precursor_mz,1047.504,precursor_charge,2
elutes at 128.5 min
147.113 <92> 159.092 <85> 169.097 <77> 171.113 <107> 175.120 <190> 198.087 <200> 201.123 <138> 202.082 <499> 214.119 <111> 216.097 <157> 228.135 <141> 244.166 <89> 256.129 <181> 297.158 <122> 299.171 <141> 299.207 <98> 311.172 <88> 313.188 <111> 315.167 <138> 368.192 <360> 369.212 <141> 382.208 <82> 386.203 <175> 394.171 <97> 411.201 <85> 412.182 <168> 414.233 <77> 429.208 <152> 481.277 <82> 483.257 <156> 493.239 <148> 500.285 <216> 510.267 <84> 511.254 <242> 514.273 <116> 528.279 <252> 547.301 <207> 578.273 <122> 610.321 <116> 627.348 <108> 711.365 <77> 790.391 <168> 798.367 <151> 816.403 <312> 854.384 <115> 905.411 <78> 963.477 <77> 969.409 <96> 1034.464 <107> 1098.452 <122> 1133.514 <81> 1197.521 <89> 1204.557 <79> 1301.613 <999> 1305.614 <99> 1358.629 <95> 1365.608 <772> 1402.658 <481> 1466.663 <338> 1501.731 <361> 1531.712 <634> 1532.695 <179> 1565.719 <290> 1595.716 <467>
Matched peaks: 159.092 [immonium W], 171.113 [b2], 175.120 [y1], 299.171 [b3], 368.192 [b4-H2O], 386.203 [b4], 481.277 [b5-H2O], 547.301 [y4], 798.367 [y14 2+], 816.403 [y7], 963.477 [y8], 1358.629 [b13-NH3], 1531.712 [y14-CH4SO], 1595.716 [y14]
First choice: AVQSLPEGTM[Oxidation]TFPGDVSWR (0.90)
Mods: oxidation on M10
Calculated monoisotopic mass: 2092.9888 Da
Backbone bonds with an ion: 8 of 18
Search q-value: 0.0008
From protein: Alanine--tRNA ligase, cytoplasmic (aars-2, O01541)
Location: 396-414
Order not shown by the fragments: A1-V2, P6-T11, P13-D15, V16-W18
Looks chimeric with: SNIGGVVTPAVEDFEGM[Oxidation]AQR (2+), giving 202.082 [b2], 315.167 [b3], 429.208 [b5], 528.279 [b6], 578.273 [y5], 627.348 [b7], 854.384 [y7], 969.409 [y8], 1098.452 [y9], 1197.521 [y10], 1365.608 [y12], 1466.663 [y13]

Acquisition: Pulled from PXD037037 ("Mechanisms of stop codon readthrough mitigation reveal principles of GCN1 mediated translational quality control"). Organisms in this study: Caenorhabditis elegans and Homo sapiens. The proteins underwent trypsin digestion. Instrument used: Q Exactive HF. Fragmentation used: HCD.